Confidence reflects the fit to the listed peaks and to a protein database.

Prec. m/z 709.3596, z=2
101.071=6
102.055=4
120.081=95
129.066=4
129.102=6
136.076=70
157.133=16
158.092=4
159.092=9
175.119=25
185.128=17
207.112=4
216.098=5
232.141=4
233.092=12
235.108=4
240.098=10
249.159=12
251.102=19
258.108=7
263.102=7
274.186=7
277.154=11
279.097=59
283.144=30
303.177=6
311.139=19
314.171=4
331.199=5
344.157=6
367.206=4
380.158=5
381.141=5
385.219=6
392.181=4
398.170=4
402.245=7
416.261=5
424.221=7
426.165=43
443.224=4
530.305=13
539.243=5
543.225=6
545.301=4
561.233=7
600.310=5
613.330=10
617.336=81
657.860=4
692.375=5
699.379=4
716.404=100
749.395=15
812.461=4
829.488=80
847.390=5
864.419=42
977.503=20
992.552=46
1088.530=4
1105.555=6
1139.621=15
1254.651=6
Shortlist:
1) YDFYLVSQQVR | near certain, 99%
Mods: none
Elemental formula: C66H96N16O19
Theoretical neutral mass: 1416.7038 Da
Matched intensity: 75%
Bond coverage: 10 of 10
Source protein: Protein piwi (piwi, Q9VKM1)
Location: 757-767
Organism: Drosophila melanogaster
Order not fixed by the main ion series: none
Ion assignments: y1 = 175.119, y2 = 274.186, y3 = 402.245, y4 = 530.305, y5 = 617.336, y6 = 716.404, y7 = 829.488, y8 = 992.552, y9 = 1139.621, y10 = 1254.651, b2 = 279.097, b3 = 426.165, y1-NH3 = 158.092, y3-NH3 = 385.219, y5-NH3 = 600.310, y6-NH3 = 699.379, y7-NH3 = 812.461, a2 = 251.102, a3 = 398.170, internal SQ = 216.098, internal DF-CO = 235.108, internal YL-CO = 249.159, internal DF = 263.102, internal YL = 277.154, internal FY-CO = 283.144, internal FY = 311.139, internal SQQ = 344.157, internal FYL = 424.221, internal VSQQ = 443.224, Imm-Q = 101.071, Imm-F = 120.081, Imm-Y = 136.076

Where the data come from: The sample under study is from Drosophila melanogaster. Digestion of the proteins employed trypsin. For these measurements the instrument was Q Exactive and fragmentation was done by HCD.